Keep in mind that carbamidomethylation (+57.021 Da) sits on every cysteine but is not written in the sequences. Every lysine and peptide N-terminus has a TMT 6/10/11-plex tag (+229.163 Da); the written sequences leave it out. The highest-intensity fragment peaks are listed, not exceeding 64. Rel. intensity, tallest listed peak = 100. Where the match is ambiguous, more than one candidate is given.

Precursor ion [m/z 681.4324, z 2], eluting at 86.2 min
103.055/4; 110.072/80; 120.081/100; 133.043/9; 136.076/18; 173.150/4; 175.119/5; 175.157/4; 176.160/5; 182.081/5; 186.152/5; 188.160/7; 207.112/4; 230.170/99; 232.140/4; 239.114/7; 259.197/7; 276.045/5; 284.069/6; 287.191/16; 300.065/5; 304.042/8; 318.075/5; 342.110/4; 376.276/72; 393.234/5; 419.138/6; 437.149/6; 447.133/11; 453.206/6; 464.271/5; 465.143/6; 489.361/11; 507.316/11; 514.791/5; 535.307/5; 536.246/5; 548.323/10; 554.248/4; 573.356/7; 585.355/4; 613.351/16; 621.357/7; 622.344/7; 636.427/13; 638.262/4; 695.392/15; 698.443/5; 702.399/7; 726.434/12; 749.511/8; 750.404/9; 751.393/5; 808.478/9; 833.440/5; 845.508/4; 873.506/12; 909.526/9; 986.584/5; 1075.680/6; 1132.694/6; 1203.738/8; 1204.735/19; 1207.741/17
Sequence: GPTQLFIK
Confidence: near certain, 99%
Calculated monoisotopic mass: 1360.8484 Da | Mass error: +1.3 ppm | Explained intensity: 49% | Bond coverage: 5 of 7 | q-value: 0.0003 | Neutral mass: 1360.850 Da | Order taken from the database: P2-Q4
Peak labels: F immonium = 120.081 | tag ion = 230.170 | y1 = 376.276 | b1 = 287.191 | b4 = 613.351 | y3 = 636.427 | b6 = 873.506 | b5 = 726.434 | y2 = 489.361 | y4 = 749.511 | a1 = 259.197 | y7 = 1075.680 | b7 = 986.584 | a5 = 698.443 | a4 = 585.355 | a6 = 845.508

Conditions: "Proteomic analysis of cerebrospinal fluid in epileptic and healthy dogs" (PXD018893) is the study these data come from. Source organism: Canis lupus familiaris. Sample conditions: material: cerebrospinal fluid. Enzyme used for proteolysis: trypsin. Measurements were performed with Q Exactive Plus as the instrument.